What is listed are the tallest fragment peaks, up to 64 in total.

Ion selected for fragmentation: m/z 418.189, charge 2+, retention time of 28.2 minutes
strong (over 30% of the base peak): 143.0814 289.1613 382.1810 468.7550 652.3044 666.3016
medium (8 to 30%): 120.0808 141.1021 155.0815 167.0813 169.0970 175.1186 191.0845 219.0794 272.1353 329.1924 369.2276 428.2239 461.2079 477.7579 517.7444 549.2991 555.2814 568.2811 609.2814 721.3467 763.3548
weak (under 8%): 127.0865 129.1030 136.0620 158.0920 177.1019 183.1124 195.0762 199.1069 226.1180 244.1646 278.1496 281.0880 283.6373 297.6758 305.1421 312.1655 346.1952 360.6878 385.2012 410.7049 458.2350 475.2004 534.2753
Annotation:
175.1186	y1 +R
329.1924	y3 +PG
458.2350	y4 +E
555.2814	y5 +P
278.1496	y5²⁺
281.0880	b2 +LS(+79.97)
158.0920	y1-NH3
312.1655	y3-NH3
183.1124	b2-H3PO4
Likeliest peptide: LS(+79.97)PEPGR
Confidence: good
Modifications: phosphorylation on S2
Theoretical neutral mass: 834.3637 Da
Explained intensity: 9%
Bond coverage: 4 of 6
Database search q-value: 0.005
Organism: Homo sapiens
Precursor neutral mass: 834.363 Da
Order not shown by the fragments: L1-S2, P5-G6

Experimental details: In terms of species, the sample is from Homo sapiens. Sample conditions: material: cancer cell line. The proteins were cleaved with trypsin. The measurements were made on Q Exactive Plus.